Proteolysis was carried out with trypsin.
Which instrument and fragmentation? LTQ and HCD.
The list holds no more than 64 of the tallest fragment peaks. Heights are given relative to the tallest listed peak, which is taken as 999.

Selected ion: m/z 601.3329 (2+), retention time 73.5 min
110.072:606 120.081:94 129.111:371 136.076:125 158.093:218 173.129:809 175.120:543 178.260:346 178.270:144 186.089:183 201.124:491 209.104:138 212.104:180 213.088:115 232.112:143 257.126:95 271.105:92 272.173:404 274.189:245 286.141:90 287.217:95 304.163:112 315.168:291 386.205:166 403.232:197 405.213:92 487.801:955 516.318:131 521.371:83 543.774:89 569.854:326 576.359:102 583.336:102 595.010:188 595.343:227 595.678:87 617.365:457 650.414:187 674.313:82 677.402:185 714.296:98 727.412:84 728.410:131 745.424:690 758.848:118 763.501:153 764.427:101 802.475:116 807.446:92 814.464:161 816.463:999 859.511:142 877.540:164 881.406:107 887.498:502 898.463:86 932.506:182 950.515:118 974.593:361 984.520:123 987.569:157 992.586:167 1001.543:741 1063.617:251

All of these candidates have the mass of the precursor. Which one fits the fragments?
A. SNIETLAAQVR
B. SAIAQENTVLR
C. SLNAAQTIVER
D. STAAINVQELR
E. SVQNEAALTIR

Selected: C, SLNAAQTIVER. The number of matched b and y ions is 4 for A, 1 for B, 12 for C, 1 for D and 3 for E.

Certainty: 99%
Fragment annotation: 158.09 is y1-NH3+; 173.13 is a2+; 175.12 is y1+; 186.09 is int NA; 201.12 is b2+; 257.13 is int NAA; 304.16 is y2+; 315.17 is b3+; 386.21 is b4+; 403.23 is y3+; 516.32 is y4+; 617.37 is y5+; 727.41 is y6-H2O+; 745.42 is y6+; 816.46 is y7+; 887.50 is y8+; 984.52 is y9-NH3+; 1001.54 is y9+